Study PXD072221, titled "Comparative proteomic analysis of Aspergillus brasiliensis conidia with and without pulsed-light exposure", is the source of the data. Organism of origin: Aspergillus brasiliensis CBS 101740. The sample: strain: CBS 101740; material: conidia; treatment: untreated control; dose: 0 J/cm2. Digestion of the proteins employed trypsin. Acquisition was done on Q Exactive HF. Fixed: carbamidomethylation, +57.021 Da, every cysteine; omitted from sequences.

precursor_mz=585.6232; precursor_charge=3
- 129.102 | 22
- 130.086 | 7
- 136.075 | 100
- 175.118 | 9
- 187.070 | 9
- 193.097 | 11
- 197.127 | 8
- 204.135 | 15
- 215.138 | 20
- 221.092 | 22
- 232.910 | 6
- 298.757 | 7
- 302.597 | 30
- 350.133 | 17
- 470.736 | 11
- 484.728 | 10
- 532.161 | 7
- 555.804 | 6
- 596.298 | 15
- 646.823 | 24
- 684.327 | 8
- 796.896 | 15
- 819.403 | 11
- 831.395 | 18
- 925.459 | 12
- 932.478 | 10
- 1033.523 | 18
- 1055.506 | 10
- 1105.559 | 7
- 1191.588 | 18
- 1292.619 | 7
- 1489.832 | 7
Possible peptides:
1) YGEITSATLSRDQEGK: 99%
PTMs: none; Chemical formula: C73H119N21O29; Explained intensity: 67%; Cleavages seen: 8 of 15; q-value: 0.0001; Order not fixed by the main ion series: Y1-G2, S6-A7, S10-E14, G15-K16
Peaks accounted for:
Imm-Y: 136.08
y12++: 646.82
y1-H2O: 129.10
b2: 221.09
internal-IT: 215.14
y11: 1191.59
y9: 1033.52
b3: 350.13
y2: 204.14
y11++: 596.30
y7: 819.40
a2: 193.10
y8: 932.48
internal-GE: 187.07
internal-IT-H2O: 197.13
y1-NH3: 130.09
y12: 1292.62